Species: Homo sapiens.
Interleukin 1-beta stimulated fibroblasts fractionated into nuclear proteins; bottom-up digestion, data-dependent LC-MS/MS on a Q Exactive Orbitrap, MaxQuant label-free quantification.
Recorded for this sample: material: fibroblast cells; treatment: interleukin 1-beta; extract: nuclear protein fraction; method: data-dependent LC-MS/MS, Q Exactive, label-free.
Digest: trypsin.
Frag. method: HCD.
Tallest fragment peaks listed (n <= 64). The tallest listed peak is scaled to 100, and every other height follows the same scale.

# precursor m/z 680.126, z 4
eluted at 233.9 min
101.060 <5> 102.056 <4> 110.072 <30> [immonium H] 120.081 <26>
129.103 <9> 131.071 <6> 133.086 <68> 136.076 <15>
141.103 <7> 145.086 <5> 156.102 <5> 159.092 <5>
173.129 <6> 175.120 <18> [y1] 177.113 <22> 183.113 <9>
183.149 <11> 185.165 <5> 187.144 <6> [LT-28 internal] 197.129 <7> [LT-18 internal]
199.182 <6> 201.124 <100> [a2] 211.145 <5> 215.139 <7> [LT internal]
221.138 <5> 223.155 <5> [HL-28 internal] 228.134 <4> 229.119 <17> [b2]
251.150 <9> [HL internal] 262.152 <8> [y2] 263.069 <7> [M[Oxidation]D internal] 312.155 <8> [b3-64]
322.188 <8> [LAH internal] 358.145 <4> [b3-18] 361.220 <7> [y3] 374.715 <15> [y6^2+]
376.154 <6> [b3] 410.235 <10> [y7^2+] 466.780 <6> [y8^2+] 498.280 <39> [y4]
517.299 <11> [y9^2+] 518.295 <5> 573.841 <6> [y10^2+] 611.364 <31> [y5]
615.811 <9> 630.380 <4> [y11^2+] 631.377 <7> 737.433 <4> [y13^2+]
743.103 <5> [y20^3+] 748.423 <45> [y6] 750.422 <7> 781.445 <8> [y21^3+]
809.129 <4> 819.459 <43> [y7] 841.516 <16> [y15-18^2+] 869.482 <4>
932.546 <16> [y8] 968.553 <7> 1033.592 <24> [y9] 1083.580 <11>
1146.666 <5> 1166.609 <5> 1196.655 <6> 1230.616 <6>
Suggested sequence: DLM[Oxidation]DSNGIRILVDLLTLAHLHVSR (0.99)
Mods: oxidation on M3
Molecular formula: C118H201N35O36S
Bond coverage: 15 of 23
Taxon: Homo sapiens